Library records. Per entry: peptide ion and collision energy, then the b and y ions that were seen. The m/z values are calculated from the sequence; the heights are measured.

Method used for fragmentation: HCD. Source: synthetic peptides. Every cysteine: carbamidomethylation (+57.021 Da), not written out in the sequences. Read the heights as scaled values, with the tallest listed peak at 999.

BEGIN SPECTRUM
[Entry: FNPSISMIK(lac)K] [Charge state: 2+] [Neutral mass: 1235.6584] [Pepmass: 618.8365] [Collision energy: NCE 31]
M/Z	Height	ion
147.113	390	y1
262.119	769	b2
347.229	454	y2
396.238	26	y6(2+)
460.313	173	y3
488.281	999	y8(2+)
545.302	58	y9(2+)
591.353	119	y4
678.385	485	y5
777.360	37	b7
791.470	275	y6
878.502	501	y7
890.444	20	b8
975.554	957	y8
1089.597	8	y9
END SPECTRUM

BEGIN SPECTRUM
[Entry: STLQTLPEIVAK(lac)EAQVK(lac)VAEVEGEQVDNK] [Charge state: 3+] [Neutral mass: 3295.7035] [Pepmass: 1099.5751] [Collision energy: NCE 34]
M/Z	Height	ion
147.113	209	y1
189.087	84	b2
261.156	467	y2
302.171	105	b3
376.183	423	y3
430.230	91	b4
475.251	327	y4
531.277	200	b5
603.310	255	y5
644.361	203	b6
789.374	558	y7
918.416	547	y8
1017.485	328	y9
1146.527	450	y10
1217.564	999	y11
1316.633	425	y12
1516.749	482	y13
1518.785	126	b27(2+)
1615.817	140	y14
1814.913	85	y16
END SPECTRUM

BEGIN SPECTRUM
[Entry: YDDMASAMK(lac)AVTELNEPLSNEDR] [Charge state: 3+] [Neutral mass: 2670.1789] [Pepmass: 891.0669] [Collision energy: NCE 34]
M/Z	Height	ion
175.119	260	y1
279.098	63	b2
290.146	88	y2
394.124	285	b3
415.704	74	y7(2+)
419.188	29	y3
525.165	24	b4
533.231	79	y4
543.218	14	b9(2+)
596.202	62	b5
620.263	247	y5
683.234	24	b6
733.348	85	y6
754.271	68	b7
830.400	999	y7
885.312	55	b8
959.443	191	y8
1073.486	417	y9
1085.428	73	b9
1156.465	45	b10
1186.570	180	y10
1315.612	82	y11
1416.660	186	y12
1515.729	49	y13
1586.766	47	y14
END SPECTRUM

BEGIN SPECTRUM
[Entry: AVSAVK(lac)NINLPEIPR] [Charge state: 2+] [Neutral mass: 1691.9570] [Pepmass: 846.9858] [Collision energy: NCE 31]
M/Z	Height	ion
171.113	229	b2
175.119	228	y1
258.145	224	b3
272.172	765	y2
329.182	299	b4
385.256	210	y3
428.250	182	b5
485.272	24	b9(2+)
514.298	102	y4
611.351	999	y5
628.366	41	b6
633.364	15	y10(2+)
711.404	37	b13(2+)
724.435	245	y6
742.409	19	b7
811.467	15	y14(2+)
838.478	491	y7
855.493	28	b8
951.562	229	y8
1065.605	470	y9
1082.620	83	b10
1265.721	410	y10
1364.790	149	y11
1435.827	10	y12
1522.859	21	y13
END SPECTRUM

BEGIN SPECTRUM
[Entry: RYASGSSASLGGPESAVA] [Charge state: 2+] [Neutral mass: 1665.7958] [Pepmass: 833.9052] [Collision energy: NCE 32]
M/Z	Height	ion
189.123	210	y2
320.172	69	b2
391.209	327	b3
476.235	59	y5
547.765	88	b12(2+)
596.291	126	b13(2+)
622.294	142	b6
660.813	301	b14(2+)
709.326	391	b7
739.847	236	b16(2+)
780.363	655	b8
800.415	30	y9
867.396	192	b9
980.480	999	b10
1037.501	779	b11
1094.522	909	b12
1320.618	75	b14
1478.687	146	b16
END SPECTRUM

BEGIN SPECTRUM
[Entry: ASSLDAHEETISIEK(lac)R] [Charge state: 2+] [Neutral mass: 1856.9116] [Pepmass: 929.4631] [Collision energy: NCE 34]
M/Z	Height	ion
175.119	999	y1
375.235	348	y2
474.219	82	b5
504.278	141	y3
657.338	212	y10(2+)
682.315	174	b7
704.394	346	y5
811.358	159	b8
817.478	167	y6
918.525	270	y7
940.401	107	b9
1041.448	91	b10
1047.568	470	y8
1176.611	771	y9
1313.670	358	y10
1384.707	180	y11
1499.734	163	y12
END SPECTRUM

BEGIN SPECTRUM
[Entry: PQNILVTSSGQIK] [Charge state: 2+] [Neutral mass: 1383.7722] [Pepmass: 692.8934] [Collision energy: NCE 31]
M/Z	Height	ion
147.113	224	y1
226.119	43	b2
260.197	175	y2
310.174	3	y6(2+)
340.162	52	b3
453.246	38	b4
566.330	25	b5
644.367	999	y12(2+)
665.398	14	b6
720.389	21	y7
819.457	16	y8
853.478	45	b8
932.541	18	y9
940.510	14	b9
1045.625	7	y10
1125.590	8	b11
1159.668	12	y11
END SPECTRUM

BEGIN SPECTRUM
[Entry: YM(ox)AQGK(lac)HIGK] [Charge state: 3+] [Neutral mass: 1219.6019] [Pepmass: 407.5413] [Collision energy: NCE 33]
M/Z	Height	ion
147.113	340	y1
204.134	999	y2
227.642	83	y4(2+)
311.106	178	b2
317.218	430	y3
327.700	17	y5(2+)
356.211	77	y6(2+)
382.143	67	b3
420.240	68	y7(2+)
452.703	13	b7(2+)
454.277	458	y4
455.759	139	y8(2+)
510.202	18	b4
529.277	45	y9(2+)
654.393	92	y5
711.415	796	y6
839.473	124	y7
910.510	103	y8
END SPECTRUM

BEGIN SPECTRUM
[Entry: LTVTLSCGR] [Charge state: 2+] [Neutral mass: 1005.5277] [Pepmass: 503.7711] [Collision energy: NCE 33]
M/Z	Height	ion
175.119	185	y1
215.139	335	b2
232.140	19	y2
314.207	107	b3
347.171	10	y6(2+)
392.171	64	y3
415.255	27	b4
447.229	12	y8(2+)
479.203	472	y4
592.287	425	y5
693.335	999	y6
792.403	753	y7
893.451	323	y8
END SPECTRUM

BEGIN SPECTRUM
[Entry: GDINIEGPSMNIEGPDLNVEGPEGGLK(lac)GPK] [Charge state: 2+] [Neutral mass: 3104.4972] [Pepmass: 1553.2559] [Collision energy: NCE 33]
M/Z	Height	ion
301.187	227	y3
501.303	300	y4
954.525	242	y9
1011.547	999	y10
1140.589	216	y11
1735.886	468	y17
END SPECTRUM

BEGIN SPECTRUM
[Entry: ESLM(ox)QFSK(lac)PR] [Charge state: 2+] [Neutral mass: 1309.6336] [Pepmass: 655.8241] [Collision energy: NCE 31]
M/Z	Height	ion
175.119	467	y1
217.082	302	b2
272.172	984	y2
417.727	6	y6(2+)
472.288	251	y3
477.201	93	b4
491.245	225	y7(2+)
547.787	12	y8(2+)
559.320	972	y4
591.303	25	y9(2+)
605.260	68	b5
706.388	999	y5
752.328	26	b6
834.447	845	y6
981.482	213	y7
1094.566	29	y8
1181.598	16	y9
END SPECTRUM

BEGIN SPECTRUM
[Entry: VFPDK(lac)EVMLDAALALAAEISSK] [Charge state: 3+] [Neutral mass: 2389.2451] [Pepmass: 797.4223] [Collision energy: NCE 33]
M/Z	Height	ion
147.113	323	y1
234.145	326	y2
247.144	285	b2
321.177	552	y3
344.197	70	b3
434.261	423	y4
459.224	94	b4
509.749	129	b8(2+)
563.304	260	y5
566.291	198	b9(2+)
623.805	127	b10(2+)
634.341	596	y6
659.323	163	b11(2+)
659.340	163	b5
694.842	157	b12(2+)
705.378	999	y7
788.383	254	b6
818.462	656	y8
843.445	52	b15(2+)
887.451	614	b7
889.499	569	y9
1002.583	292	y10
1018.491	416	b8
1073.620	93	y11
1131.575	135	b9
1246.602	138	b10
1259.684	90	y13
1317.640	75	b11
1388.677	168	b12
END SPECTRUM

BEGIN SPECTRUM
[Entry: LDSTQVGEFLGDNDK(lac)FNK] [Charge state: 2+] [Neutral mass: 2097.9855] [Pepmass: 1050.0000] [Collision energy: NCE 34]
M/Z	Height	ion
147.113	595	y1
229.118	713	b2
261.156	753	y2
316.150	327	b3
408.224	467	y3
608.340	616	y4
723.367	312	y5
837.410	520	y6
1009.458	999	y8
1122.543	338	y9
1269.611	386	y10
1455.675	635	y12
END SPECTRUM